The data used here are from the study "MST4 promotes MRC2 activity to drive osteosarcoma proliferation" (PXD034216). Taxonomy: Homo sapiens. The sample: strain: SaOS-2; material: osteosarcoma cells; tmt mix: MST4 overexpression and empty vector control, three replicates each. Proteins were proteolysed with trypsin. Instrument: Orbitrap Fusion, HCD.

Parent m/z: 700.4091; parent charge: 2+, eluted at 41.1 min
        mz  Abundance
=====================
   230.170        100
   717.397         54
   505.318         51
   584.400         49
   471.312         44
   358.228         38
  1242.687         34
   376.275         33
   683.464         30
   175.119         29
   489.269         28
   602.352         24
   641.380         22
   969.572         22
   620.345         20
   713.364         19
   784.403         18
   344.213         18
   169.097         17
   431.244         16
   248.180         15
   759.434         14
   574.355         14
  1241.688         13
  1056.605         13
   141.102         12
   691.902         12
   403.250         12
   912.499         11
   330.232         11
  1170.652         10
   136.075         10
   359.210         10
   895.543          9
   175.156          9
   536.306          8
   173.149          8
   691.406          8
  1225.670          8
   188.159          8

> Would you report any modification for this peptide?
Yes. To report: a TMT 6/10/11-plex tag on the N-terminus.

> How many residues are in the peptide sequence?
11 residues.

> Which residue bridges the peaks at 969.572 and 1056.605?
Delta = 87.033; match: serine (S) (residue mass 87.032).

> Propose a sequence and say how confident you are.
[+229.1629]-NSPLPSSIISR
Estimated probability: 99%

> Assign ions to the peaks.
| m/z | ion |
|---|---|
| 175.119 | y1 |
| 230.170 | tag ion |
| 344.213 | b1 |
| 403.250 | a2 |
| 431.244 | b2 |
| 641.380 | b4 |
| 691.406 | prec-H2O^2 |
| 691.902 | prec-H2O^2 M+1 |
| 759.434 | y7 |
| 912.499 | b7 |
| 969.572 | y9 |
| 1056.605 | y10 |